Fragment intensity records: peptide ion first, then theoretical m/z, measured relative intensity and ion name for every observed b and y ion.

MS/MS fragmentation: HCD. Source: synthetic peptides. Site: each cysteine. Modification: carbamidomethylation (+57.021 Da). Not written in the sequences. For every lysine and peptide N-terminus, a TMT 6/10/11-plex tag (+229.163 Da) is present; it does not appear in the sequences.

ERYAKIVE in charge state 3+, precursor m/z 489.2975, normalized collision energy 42
148.060, 70 "y1"
247.129, 65 "y2"
258.161, 95 "b2^2"
359.213, 45 "b1"
476.289, 55 "y6^2"
553.840, 45 "b5^2"
554.340, 55 "y7^2"
717.471, 20 "y4"
749.414, 100 "b4"
788.508, 20 "y5"
951.571, 35 "y6"

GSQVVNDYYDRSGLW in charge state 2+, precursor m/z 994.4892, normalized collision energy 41
205.097, 18 "y1"
287.192, 23 "b1"
318.181, 6 "y2"
374.224, 38 "b2"
502.282, 100 "b3"
601.351, 75 "b4"
618.336, 67 "y5"
700.419, 28 "b5"
733.363, 6 "y6"
807.391, 2 "b12^2"
814.462, 12 "b6"
896.426, 5 "y7"
929.489, 47 "b7"
1059.489, 40 "y8"
1092.552, 8 "b8"
1174.516, 2 "y9"
1288.559, 3 "y10"
1370.643, 2 "b10"
1387.628, 4 "y11"

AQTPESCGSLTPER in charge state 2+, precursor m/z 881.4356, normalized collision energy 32
175.119, 55 "y1"
301.207, 64 "b1"
304.162, 1 "y2"
401.214, 36 "y3"
429.266, 78 "b2"
502.262, 8 "y4"
530.314, 100 "b3"
615.346, 5 "y5"
616.782, 7 "y11^2"
667.306, 1 "y12^2"
702.378, 4 "y6"
756.409, 29 "b5"
759.400, 11 "y7"
843.441, 11 "b6"
919.430, 8 "y8"
1003.472, 8 "b7"
1006.462, 30 "y9"
1060.493, 5 "b8"
1135.505, 4 "y10"
1147.525, 14 "b9"
1232.558, 96 "y11"
1260.609, 15 "b10"
1333.605, 30 "y12"
1361.657, 29 "b11"
1461.664, 22 "y13"
1587.752, 15 "b13"

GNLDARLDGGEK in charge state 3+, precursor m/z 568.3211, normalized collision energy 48
253.163, 3 "y2^2"
287.192, 28 "b1"
376.276, 37 "y1"
401.235, 78 "b2"
428.746, 8 "b6^2"
502.290, 1 "y7^2"
505.318, 8 "y2"
514.319, 32 "b3"
537.809, 21 "y8^2"
542.801, 7 "b8^2"
562.340, 9 "y3"
619.361, 39 "y4"
629.346, 100 "b4"
700.383, 12 "b5"
734.388, 17 "y5"
847.472, 7 "y6"
856.484, 2 "b6"

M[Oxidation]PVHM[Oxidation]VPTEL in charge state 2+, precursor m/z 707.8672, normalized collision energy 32
261.145, 6 "y2"
362.192, 11 "y3"
377.206, 11 "b1"
429.214, 89 "b5^2"
459.245, 100 "y4"
478.748, 59 "b6^2"
527.275, 3 "b7^2"
558.313, 9 "y5"
573.327, 11 "b3"
577.799, 9 "b8^2"
642.320, 16 "b9^2"
710.386, 16 "b4"
842.408, 2 "y7"
857.421, 18 "b5"
956.490, 34 "b6"

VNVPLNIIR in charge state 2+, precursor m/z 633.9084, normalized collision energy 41
175.119, 63 "y1"
288.203, 9 "y2"
329.239, 30 "b1"
401.287, 6 "y3"
443.282, 72 "b2"
542.350, 100 "b3"
628.414, 3 "y5"
639.403, 4 "b4"
725.467, 44 "y6"
752.487, 27 "b5"
824.535, 12 "y7"
866.530, 49 "b6"
938.578, 35 "y8"
979.614, 7 "b7"

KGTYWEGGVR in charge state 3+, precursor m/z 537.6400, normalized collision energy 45
175.119, 100 "y1"
274.187, 5 "y2"
294.218, 8 "b1^2"
322.728, 10 "b2^2"
331.209, 10 "y3"
373.252, 33 "b3^2"
388.230, 77 "y4"
454.784, 47 "b4^2"
484.235, 2 "y8^2"
517.273, 22 "y5"
547.824, 27 "b5^2"
612.345, 20 "b6^2"
640.856, 22 "b7^2"
644.450, 3 "b2"
703.352, 21 "y6"
718.901, 3 "b9^2"
745.497, 6 "b3"
866.416, 12 "y7"
908.561, 7 "b4"
967.463, 5 "y8"
1024.485, 20 "y9"
1094.640, 2 "b5"

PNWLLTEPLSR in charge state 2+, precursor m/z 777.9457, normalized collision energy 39
175.119, 42 "y1"
262.151, 7 "y2"
327.223, 2 "b1"
375.235, 2 "y3"
441.266, 27 "b2"
472.288, 100 "y4"
601.330, 6 "y5"
627.345, 38 "b3"
702.378, 11 "y6"
740.429, 42 "b4"
815.462, 16 "y7"
853.513, 25 "b5"
928.546, 16 "y8"
954.561, 15 "b6"
1083.604, 25 "b7"
1114.625, 7 "y9"
1180.656, 2 "b8"
1228.668, 6 "y10"
1293.740, 2 "b9"
1380.772, 7 "b10"